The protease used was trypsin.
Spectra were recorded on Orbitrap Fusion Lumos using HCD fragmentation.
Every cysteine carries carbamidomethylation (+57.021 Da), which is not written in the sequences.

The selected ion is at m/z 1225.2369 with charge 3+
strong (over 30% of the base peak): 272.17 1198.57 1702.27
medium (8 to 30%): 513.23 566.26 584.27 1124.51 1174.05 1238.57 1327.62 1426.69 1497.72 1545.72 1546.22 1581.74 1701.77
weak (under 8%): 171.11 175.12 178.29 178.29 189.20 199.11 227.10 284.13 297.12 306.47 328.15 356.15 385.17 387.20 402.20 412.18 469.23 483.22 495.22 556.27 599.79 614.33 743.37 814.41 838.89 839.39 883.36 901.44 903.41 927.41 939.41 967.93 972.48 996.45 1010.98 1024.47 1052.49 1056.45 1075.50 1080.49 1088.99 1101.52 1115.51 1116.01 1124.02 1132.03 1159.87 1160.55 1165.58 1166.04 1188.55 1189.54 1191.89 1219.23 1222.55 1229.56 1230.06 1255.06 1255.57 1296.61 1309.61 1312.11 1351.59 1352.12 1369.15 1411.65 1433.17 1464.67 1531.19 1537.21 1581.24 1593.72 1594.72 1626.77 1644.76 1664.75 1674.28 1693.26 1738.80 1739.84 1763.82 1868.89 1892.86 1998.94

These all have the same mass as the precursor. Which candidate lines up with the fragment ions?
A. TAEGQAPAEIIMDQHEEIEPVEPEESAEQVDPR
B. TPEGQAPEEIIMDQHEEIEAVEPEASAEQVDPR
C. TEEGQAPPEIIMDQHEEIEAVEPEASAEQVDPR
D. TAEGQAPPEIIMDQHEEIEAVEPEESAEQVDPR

Choice B (TPEGQAPEEIIMDQHEEIEAVEPEASAEQVDPR).

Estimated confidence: 98%
Fragment annotation: 272.17 -> y2, 1198.57 -> y11, 1702.27 -> b31 2+ M+1, 1327.62 -> y12, 1546.22 -> y27 2+ M+1, 584.27 -> b6, 1238.57 -> b22 2+, 1174.05 -> b21 2+, 1701.77 -> b31 2+, 1545.72 -> y27 2+, 1426.69 -> y13, 513.23 -> b5, 1124.51 -> b20 2+, 566.26 -> b6-H2O, 1581.74 -> y28 2+ M+1, 1497.72 -> y14, 1626.77 -> y15, 1088.99 -> b19 2+, 1024.47 -> b18 2+, 967.93 -> b17 2+, 901.44 -> y8, 199.11 -> b2, 1052.49 -> b10, 1411.65 -> b13, 903.41 -> b16 2+, 1230.06 -> b22-NH3 2+, 328.15 -> b3, 556.27 -> a6, 972.48 -> y9, 1581.24 -> y28 2+, 412.18 -> int PEGQ, 1219.23 -> p-H2O 3+, 1255.57 -> y22 2+ M+1, 175.12 -> y1, 495.22 -> b5-H2O, 614.33 -> y5, 939.41 -> b9, 1132.03 -> y20 2+, 1116.01 -> b20-NH3 2+, 1165.58 -> b11, 385.17 -> b4, 1739.84 -> y16, 483.22 -> int PEGQA, 227.10 -> int PE, 171.11 -> a2, 387.20 -> y3, 1309.61 -> y12-H2O, 1868.89 -> y17, 1080.49 -> b19-NH3 2+, 839.39 -> b15 2+ M+1, 1537.21 -> y27-NH3 2+, 814.41 -> y7, 1693.26 -> b31-NH3 2+, 1594.72 -> b29 2+, 1101.52 -> y10, 1296.61 -> b12, 743.37 -> y6, 1229.56 -> b22-H2O 2+, 599.79 -> y11 2+, 1115.51 -> b20-H2O 2+, 284.13 -> int PEG, 1189.54 -> y21 2+, 469.23 -> int PEEI, 1255.06 -> y22 2+, 838.89 -> b15 2+, 356.15 -> int PEE